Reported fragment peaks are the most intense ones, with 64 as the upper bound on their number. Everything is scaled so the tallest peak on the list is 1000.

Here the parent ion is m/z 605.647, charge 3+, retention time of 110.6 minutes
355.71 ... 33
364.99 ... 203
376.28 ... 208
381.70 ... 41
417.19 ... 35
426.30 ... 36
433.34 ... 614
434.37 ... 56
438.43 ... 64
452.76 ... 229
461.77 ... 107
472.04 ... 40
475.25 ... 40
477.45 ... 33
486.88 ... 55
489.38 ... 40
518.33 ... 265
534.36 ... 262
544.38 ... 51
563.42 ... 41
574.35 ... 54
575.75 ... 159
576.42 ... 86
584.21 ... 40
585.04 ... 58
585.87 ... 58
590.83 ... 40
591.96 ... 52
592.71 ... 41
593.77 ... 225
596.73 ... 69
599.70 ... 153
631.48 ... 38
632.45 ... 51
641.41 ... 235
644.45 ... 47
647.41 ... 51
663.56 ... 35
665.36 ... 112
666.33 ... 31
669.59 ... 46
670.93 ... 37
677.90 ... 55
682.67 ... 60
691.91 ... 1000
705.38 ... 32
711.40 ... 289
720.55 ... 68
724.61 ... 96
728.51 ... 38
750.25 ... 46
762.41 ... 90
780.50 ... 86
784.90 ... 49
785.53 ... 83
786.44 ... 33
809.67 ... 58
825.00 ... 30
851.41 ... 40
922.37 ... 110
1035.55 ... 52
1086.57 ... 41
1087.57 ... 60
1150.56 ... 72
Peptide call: [+229.1629]-C[+57.0215]SC[+57.0215]LTALDMTGK[+229.1629] (prob. 0.99)
Share of listed intensity explained: 63%
Bonds covered: 7 of 11
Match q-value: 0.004
Source protein: Disco-interacting protein 2 homolog B (DIP2B, Q9P265)
Location: 353-364
Precursor neutral mass: 1813.919 Da
Interpreted peaks:
* 376.28 = y1
* 433.34 = y2
* 434.37 = y2 isotope
* 452.76 = b6-H2O++
* 461.77 = b6++
* 518.33 = b7++
* 534.36 = y3
* 575.75 = b8++
* 599.70 = parent-H2O+++
* 641.41 = b9++
* 647.41 = y4-H2O
* 665.36 = y4
* 666.33 = y4 isotope
* 691.91 = b10++
* 711.40 = b11-H2O++
* 762.41 = y5-H2O
* 780.50 = y5
* 851.41 = b5
* 922.37 = b6
* 1035.55 = b7
* 1150.56 = b8

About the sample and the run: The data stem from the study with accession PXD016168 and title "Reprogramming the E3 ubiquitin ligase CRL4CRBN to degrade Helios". Species of origin: Homo sapiens. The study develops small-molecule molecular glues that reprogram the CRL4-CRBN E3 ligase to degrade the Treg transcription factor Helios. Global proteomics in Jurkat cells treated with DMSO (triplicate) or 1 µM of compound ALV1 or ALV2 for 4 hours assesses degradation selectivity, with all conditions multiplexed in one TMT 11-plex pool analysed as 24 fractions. The sample: run type: fraction series; strain: Jurkat; material: cells; health: T-cell acute lymphoblastic leukemia cell line; time: 4 hours; tmt channels: vehicle (DMSO) x3, ALV1 1 µM, ALV2 1 µM; fraction: 7. The digestion used trypsin. Fragment spectra were generated by CID and measured on Orbitrap Fusion Lumos. Fragment m/z values are accurate only to about 0.5.